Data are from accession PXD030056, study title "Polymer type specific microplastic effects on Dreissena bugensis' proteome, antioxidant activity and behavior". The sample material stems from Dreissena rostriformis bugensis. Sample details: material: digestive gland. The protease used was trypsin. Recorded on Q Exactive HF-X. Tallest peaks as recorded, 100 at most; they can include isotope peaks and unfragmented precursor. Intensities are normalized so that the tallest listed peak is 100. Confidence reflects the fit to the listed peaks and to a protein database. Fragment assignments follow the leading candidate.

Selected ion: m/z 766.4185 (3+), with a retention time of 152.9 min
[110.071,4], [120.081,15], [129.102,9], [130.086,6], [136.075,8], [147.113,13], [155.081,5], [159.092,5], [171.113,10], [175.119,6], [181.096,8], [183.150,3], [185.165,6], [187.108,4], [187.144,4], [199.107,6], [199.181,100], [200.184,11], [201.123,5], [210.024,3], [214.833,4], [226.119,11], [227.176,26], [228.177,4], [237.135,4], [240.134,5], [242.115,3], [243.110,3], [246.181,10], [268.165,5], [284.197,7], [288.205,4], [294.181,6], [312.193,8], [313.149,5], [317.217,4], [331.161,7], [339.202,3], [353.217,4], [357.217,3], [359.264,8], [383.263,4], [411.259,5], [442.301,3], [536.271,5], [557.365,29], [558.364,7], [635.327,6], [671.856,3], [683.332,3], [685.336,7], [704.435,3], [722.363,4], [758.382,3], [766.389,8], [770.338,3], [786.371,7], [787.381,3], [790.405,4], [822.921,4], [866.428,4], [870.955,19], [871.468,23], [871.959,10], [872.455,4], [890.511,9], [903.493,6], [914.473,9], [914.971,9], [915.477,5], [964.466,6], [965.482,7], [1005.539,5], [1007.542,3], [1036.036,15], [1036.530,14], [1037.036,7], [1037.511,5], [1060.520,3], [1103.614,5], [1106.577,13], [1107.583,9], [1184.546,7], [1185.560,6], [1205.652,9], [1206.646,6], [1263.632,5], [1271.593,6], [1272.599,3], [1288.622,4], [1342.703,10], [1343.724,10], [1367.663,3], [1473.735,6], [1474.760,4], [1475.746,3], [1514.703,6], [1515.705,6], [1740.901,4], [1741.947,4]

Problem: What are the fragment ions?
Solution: {"147.113": "y(1)", "246.181": "y(2)", "359.264": "y(3)", "557.365": "y(5)", "704.435": "y(6)", "890.511": "y(7)", "1005.539": "y(8)", "1106.577": "y(9)", "1205.652": "y(10)", "1342.703": "y(11)", "671.856": "y(11)++", "1473.735": "y(12)", "914.473": "y(16)++", "1036.036": "y(19)++", "227.176": "b(2)", "284.197": "b(3)", "129.102": "y(1)-H2O", "130.086": "y(1)-NH3", "442.301": "y(4)-H2O", "353.217": "b(4)-H2O", "199.181": "a(2)", "155.081": "internal-PG", "171.113": "internal-IG", "181.096": "internal-PT-H2O", "187.108": "internal-SV", "199.107": "internal-PT", "201.123": "internal-VT", "237.135": "internal-HV", "242.115": "internal-SPG", "268.165": "internal-PGL", "294.181": "internal-PTL-H2O", "312.193": "internal-PTL", "331.161": "internal-GSVS", "411.259": "internal-PTLV", "110.071": "imm. H", "120.081": "imm. F", "159.092": "imm. W", "200.184": "a(2) M+1", "228.177": "b(2) M+1", "558.364": "y(5) M+1", "914.971": "y(16)++ M+1", "915.477": "y(16)++ M+2", "1036.530": "y(19)++ M+1", "1037.036": "y(19)++ M+2", "1107.583": "y(9) M+1", "1206.646": "y(10) M+1"}

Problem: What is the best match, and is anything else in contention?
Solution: IIGSVSPGLMHVTDWFPTLVK
Reliability: 99%
Alternatives: -

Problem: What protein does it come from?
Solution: Sulfatase N-terminal domain-containing protein (DPMN_082370, A0A9D3Y7I1, Dreissena polymorpha), residues 328 to 348.

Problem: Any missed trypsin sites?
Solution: None.

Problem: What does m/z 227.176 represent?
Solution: m/z 227.176, ion b(2), the first 2 residues (II), charge 1+.

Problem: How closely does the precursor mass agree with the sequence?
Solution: Theory gives m/z 766.4169; the error is then +2.0 ppm.